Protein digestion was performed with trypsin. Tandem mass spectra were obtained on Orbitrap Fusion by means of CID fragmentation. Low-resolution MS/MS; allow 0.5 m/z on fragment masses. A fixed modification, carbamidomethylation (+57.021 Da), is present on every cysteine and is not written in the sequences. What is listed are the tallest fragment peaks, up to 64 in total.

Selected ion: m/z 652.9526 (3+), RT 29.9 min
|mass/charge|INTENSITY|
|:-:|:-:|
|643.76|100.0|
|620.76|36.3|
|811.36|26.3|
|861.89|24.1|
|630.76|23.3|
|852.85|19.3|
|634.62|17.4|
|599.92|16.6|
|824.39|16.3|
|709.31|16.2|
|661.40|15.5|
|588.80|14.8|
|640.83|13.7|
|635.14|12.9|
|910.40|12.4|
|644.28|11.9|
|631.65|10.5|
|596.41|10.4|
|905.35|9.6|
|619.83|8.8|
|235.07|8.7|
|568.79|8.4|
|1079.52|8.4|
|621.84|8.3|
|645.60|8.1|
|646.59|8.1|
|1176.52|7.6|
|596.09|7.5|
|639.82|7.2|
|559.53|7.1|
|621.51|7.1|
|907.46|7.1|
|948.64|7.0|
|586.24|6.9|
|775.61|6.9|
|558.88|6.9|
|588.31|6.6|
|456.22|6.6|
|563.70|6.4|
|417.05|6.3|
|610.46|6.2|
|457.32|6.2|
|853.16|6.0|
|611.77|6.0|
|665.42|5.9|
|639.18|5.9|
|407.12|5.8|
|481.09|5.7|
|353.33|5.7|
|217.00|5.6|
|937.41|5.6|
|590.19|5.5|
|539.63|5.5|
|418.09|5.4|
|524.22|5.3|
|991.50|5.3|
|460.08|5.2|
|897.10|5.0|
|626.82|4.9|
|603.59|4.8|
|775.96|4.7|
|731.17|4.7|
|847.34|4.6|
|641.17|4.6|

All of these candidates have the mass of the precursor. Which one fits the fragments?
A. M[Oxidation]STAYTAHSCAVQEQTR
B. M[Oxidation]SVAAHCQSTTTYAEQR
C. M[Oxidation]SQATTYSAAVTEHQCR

Answer A: M[Oxidation]STAYTAHSCAVQEQTR.

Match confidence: 99%
Identified fragments: 217.00 b2-H2O+ | 235.07 b2+ | 407.12 b4+ | 563.70 b10++ | 643.76 y11++ | 661.40 y5+ | 775.96 y13++ | 811.36 y14++ | 852.85 y15-H2O++ | 861.89 y15++ | 905.35 y16++ | 991.50 y8+